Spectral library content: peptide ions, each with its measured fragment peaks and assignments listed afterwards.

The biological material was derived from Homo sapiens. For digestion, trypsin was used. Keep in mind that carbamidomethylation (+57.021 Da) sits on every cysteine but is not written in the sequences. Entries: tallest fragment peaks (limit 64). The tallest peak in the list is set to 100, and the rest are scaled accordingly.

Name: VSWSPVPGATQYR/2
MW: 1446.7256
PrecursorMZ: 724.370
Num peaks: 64
143.119 5
159.092 19 Imm-W
169.135 10 int PV-CO
175.120 8 y1
183.151 1
185.093 3 int SP
187.089 2
187.109 3 b2
197.130 8 int PV
199.181 9
200.104 4
226.120 1 int PGA
227.177 13
242.152 4
246.126 2 int SW-CO
256.107 2 int SW-H2O
268.167 2
272.174 2
274.120 6 int SW
284.161 3 int SPV
355.178 8 b3-H2O
361.154 2 int SWS
375.200 8
442.213 4 b4-H2O
446.240 2 y8++
460.224 4 b4
490.230 6
499.301 2
553.316 2
557.276 2 b5
589.296 7
607.259 3
608.377 2
631.777 3
660.331 8
661.345 2
706.348 4
729.356 6
752.412 3
753.403 3 b7
758.331 2
765.856 2
775.362 28
792.403 100 y7
822.520 3
891.472 5 y8
904.402 11
971.517 2
987.453 2
988.525 83 y9
1005.454 15
1021.560 8
1021.576 5
1075.559 26 y10
1077.556 3
1088.498 2
1152.485 6
1180.541 3
1217.550 2
1261.636 2 y11
1277.608 3
1351.574 2
1447.813 21
1547.702 6
Assignment confidence: confident, 99%

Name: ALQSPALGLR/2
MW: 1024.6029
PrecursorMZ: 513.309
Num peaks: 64
143.119 4
157.135 49 a2
159.077 2
166.088 2
170.093 3
171.077 3
175.120 9 y1
185.129 25 b2
187.073 2
187.145 1
188.104 3 int QS-CO
189.089 2
198.089 6 int QS-H2O
199.073 2
202.155 2
215.140 2
216.099 9 int QS
217.083 16
219.176 4
235.108 1
242.152 4 int LQ
249.164 2
272.132 2
288.205 4 y2
297.129 10
313.189 10 b3
329.182 2 int LQS
345.226 15 y3
352.161 2
367.163 3
385.257 5
400.222 5 b4
403.238 3
417.243 1
421.251 1 y8++
458.310 4 y4
480.247 2 b5-NH3
529.347 4 y5
545.308 6
566.254 2
626.401 100 y6
649.322 4
649.809 2
650.305 4
658.392 8
678.410 2
696.413 2 y7-NH3
703.319 5
713.438 82 y7
713.834 4
715.439 7
729.431 5
753.378 4
802.400 2
806.455 1
809.500 3
823.484 32 y8-H2O
824.474 15 y8-NH3
841.496 63 y8
844.456 26
915.494 12
916.455 2
949.463 2
1512.771 1
Assignment confidence: confident, 99%

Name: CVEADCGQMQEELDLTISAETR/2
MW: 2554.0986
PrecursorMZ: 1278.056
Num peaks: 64
168.067 8
171.078 3
175.120 10 y1
186.076 3
204.088 14
232.113 30 a2
260.108 25 b2
274.094 7
276.168 16 y2
346.119 4 int CGQ
366.141 7
389.151 29 b3
405.212 12 y3
460.188 9 b4
476.250 20 y4
477.163 3 int CGQM
532.188 3
563.281 100 y5
574.229 2
575.215 17 b5
592.248 3
643.223 4
661.227 4
663.219 3
676.366 41 y6
717.244 3 b6-H2O
735.249 4 b6
774.251 3 b7-H2O
777.414 63 y7
792.269 5 b7
809.296 6
890.502 37 y8
920.326 22 b8
991.478 3
1005.526 50 y9
1051.368 14 b9
1118.617 22 y10
1119.601 11
1171.535 8
1179.423 4 b10
1247.655 44 y11
1269.094 2
1269.558 2 parent-NH3++
1291.440 3 b11-NH3
1358.680 4 y12-H2O
1376.701 30 y12
1437.531 4 b12
1486.728 4 y13-H2O
1487.752 9
1488.732 4
1504.754 50 y13
1506.746 7
1635.803 32 y14
1763.847 11 y15
1820.904 18
1821.873 12
1980.877 10
1981.924 11
2095.988 9
2096.943 14
2166.986 8 y19
2168.953 4
2539.137 5
2555.235 16
Assignment confidence: confident, 99%